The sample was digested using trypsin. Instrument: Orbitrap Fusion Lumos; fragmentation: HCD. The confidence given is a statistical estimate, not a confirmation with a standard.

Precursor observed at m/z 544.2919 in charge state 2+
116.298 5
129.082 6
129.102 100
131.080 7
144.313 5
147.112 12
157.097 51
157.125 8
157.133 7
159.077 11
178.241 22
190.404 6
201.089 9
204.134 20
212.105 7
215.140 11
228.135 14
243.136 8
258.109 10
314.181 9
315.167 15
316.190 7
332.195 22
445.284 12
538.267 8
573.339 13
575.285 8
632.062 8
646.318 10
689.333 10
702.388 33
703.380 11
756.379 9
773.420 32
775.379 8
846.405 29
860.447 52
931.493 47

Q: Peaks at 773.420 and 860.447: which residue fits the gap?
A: Difference 87.027, in line with serine (S) (residue mass 87.032).

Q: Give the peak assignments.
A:
- 147.112: y1 +K
- 204.134: y2 +G
- 332.195: y3 +Q
- 445.284: y4 +I
- 573.339: y5 +Q
- 702.388: y6 +E
- 773.420: y7 +A
- 860.447: y8 +S
- 931.493: y9 +A
- 157.097: b2 +GV
- 228.135: b3 +A
- 315.167: b4 +S
- 756.379: b8
- 314.181: y3-H2O
- 129.102: a2
- 131.080: int. AS-CO
- 159.077: int. AS
- 201.089: int. AE
- 258.109: int. EQ

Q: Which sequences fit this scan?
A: GVASAEQIQGK [99%]

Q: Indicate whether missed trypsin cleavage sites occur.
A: Zero missed sites.

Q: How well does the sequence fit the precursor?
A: Calculation gives m/z 544.2907, hence an error of +2.1 ppm.

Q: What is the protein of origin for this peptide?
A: Uncharacterized protein (I4F81_005374, A0ACC3BY25, Pyropia yezoensis), residues 344 to 354.